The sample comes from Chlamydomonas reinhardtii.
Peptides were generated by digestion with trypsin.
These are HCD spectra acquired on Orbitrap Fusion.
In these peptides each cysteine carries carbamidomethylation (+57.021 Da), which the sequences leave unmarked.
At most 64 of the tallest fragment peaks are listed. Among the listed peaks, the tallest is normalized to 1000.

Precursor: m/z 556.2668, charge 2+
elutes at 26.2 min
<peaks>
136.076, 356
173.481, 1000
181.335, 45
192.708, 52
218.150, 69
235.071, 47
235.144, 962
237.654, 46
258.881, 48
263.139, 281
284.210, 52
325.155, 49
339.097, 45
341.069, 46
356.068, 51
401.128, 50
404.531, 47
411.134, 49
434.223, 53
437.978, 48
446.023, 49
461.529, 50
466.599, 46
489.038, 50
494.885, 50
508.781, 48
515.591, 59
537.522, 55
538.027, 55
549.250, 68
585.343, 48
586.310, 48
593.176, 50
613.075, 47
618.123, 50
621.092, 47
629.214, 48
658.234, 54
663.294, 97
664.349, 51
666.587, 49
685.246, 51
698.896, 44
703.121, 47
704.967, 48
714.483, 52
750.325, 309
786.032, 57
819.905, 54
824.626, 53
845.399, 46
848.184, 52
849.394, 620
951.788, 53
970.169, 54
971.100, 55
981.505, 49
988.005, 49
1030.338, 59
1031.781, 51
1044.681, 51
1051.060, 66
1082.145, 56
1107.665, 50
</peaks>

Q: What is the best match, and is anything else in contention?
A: YVVSNDTDAK
Certainty: confident

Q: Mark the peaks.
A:
m/z 136.076: immonium Y
m/z 218.150: y2
m/z 235.144: a2
m/z 263.139: b2
m/z 434.223: y4
m/z 549.250: y5
m/z 663.294: y6
m/z 750.325: y7
m/z 849.394: y8